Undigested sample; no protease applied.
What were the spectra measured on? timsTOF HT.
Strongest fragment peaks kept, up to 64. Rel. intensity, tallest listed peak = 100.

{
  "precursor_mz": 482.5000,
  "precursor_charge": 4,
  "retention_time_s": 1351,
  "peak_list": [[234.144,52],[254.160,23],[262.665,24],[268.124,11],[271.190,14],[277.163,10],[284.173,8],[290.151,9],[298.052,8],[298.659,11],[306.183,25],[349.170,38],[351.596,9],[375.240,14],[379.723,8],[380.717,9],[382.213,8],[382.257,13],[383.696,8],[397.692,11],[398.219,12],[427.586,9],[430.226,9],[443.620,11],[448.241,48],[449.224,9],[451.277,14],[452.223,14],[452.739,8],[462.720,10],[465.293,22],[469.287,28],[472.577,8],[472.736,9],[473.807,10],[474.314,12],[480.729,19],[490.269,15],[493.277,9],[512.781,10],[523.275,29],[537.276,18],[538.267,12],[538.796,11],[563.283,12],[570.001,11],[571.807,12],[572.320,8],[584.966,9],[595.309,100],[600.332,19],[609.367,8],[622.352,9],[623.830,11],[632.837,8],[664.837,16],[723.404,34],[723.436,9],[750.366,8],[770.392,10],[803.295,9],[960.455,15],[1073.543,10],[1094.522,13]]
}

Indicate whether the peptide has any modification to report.
No, there is none to report.

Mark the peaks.
* 234.144 = y2
* 349.170 = y3
* 448.241 = y4
* 595.309 = y5
* 723.404 = y6
* 512.781 = y9++
* 254.160 = b2
* 382.257 = b3
* 469.287 = b4
* 600.332 = b5
* 452.223 = b8++
* 960.455 = b9
* 480.729 = b9++
* 1073.543 = b10
* 537.276 = b10++
* 430.226 = y4-H2O
* 451.277 = b4-H2O
* 770.392 = b7-H2O
* 375.240 = internal KFV
* 490.269 = internal KFVD

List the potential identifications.
RPKSMSTDGLMKFVDSK
Probability: 99%

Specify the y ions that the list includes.
y2, y3, y4, y5, y6 and y9.